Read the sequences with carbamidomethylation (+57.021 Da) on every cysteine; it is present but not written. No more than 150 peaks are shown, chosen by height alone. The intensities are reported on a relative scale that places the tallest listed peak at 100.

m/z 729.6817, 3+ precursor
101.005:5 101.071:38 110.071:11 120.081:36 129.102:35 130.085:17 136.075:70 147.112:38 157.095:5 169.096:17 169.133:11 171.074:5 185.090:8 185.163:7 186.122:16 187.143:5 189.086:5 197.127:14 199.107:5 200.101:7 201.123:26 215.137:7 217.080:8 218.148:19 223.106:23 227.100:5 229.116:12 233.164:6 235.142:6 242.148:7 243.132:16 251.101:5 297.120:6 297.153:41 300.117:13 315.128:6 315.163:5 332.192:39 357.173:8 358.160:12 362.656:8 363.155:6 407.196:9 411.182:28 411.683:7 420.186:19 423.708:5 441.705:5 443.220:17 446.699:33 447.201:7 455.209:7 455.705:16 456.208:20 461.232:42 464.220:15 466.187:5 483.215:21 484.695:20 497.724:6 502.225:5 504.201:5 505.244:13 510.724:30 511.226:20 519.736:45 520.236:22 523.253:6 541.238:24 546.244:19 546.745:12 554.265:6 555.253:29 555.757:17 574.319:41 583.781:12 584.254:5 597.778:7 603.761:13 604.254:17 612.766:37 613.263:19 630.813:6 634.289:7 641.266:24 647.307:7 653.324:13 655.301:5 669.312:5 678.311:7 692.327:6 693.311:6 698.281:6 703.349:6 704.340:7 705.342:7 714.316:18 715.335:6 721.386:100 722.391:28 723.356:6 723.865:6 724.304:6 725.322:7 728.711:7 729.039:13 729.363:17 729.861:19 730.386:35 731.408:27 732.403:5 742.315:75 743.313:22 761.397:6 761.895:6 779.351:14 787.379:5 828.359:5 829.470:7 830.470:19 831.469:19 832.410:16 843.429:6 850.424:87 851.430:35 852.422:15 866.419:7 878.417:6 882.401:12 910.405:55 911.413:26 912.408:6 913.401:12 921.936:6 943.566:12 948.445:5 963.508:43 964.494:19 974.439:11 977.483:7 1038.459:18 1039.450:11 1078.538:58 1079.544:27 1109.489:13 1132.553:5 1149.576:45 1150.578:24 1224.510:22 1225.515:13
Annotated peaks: immonium Q at 101.071 | immonium F at 120.081 | y1-18 at 129.102 | y1-17 at 130.085 | immonium Y at 136.075 | y1 at 147.112 | int. PA at 169.096 | int. TP at 199.107 | int. AQ at 200.101 | y2-17 at 201.123 | int. LE-28 at 215.137 | y2 at 218.148 | a2 at 223.106 | int. DL at 229.116 | int. LE at 243.132 | b2 at 251.101 | int. PAQ at 297.153 | int. QAD at 315.128 | y3-17 at 315.163 | y3 at 332.192 | int. LEN at 357.173 | int. DLE at 358.160 | b6-18(2+) at 362.656 | b6-18(2+) M+1 at 363.155 | b3 at 407.196 | b7-18(2+) at 411.182 | b7-18(2+) M+1 at 411.683 | b7(2+) at 420.186 | y4-18 at 443.220 | b8-18(2+) at 446.699 | b8-18(2+) M+1 at 447.201 | b8(2+) at 455.705 | y4 at 461.232 | int. PAQAD at 483.215 | b9-18(2+) at 510.724 | b9-18(2+) M+1 at 511.226 | b9(2+) at 519.736 | b9(2+) M+1 at 520.236 | b10-18(2+) at 546.244 | b10-18(2+) M+1 at 546.745 | b10(2+) at 555.253 | b10(2+) M+1 at 555.757 | y5 at 574.319 | b11-18(2+) at 603.761 | b11-17(2+) at 604.254 | b11(2+) at 612.766 | b11(2+) M+1 at 613.263 | y11-17(2+) at 630.813 | b5 at 641.266 | b12(2+) at 669.312 | b6-64 at 678.311 | a6 at 714.316 | y6 at 721.386 | y6 M+1 at 722.391 | y13(2+) at 723.356 | b6-18 at 724.304 | b13-17(2+) at 725.322 | b6 at 742.315 | b6 M+1 at 743.313 | y7-18 at 832.410 | y7 at 850.424 | y7 M+1 at 851.430 | y16-17(2+) at 882.401 | b8 at 910.405 | b8 M+1 at 911.413 | b8 M+2 at 912.408 | y8 at 963.508 | b9 at 1038.459 | y9 at 1078.538 | y9 M+1 at 1079.544 | b10 at 1109.489 | y10-17 at 1132.553 | y10 at 1149.576 | y10 M+1 at 1150.578 | b11 at 1224.510 | b11 M+1 at 1225.515
ID: SYRSM[Oxidation]TPAQADLEFLENAK (prob. 0.99)
Modified residues: oxidation on M5
Formula: C94H147N25O33S
Calculated monoisotopic mass: 2186.0314 Da
Bond coverage: 16 of 18
Protein's organism: Homo sapiens
Residues the ladder does not order: S1-Y2, S4-M5

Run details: The sample is from Homo sapiens. Sample details: material: colorectal tissue, microdissected cells (FFPE); clinical group: adenoma. Proteins were subjected to digestion with trypsin. Peptides were fragmented with HCD.